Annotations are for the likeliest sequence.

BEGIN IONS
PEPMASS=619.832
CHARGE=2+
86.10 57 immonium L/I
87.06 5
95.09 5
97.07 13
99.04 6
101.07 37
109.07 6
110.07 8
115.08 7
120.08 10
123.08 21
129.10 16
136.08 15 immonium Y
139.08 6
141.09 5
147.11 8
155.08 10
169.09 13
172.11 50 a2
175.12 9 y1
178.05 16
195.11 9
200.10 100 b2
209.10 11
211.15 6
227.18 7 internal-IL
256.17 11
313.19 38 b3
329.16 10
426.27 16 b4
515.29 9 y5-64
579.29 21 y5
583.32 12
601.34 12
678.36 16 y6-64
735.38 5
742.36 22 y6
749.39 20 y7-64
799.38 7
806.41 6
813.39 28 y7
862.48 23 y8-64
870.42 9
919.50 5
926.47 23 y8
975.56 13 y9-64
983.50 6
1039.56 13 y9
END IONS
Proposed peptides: {"(+57.02)-AAILAYGTM(+15.99)VR": "medium"}

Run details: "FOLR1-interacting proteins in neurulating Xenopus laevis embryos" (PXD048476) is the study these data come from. Sampled organism(s): Xenopus laevis. Enzyme: trypsin. The mass spectrometer was Q Exactive.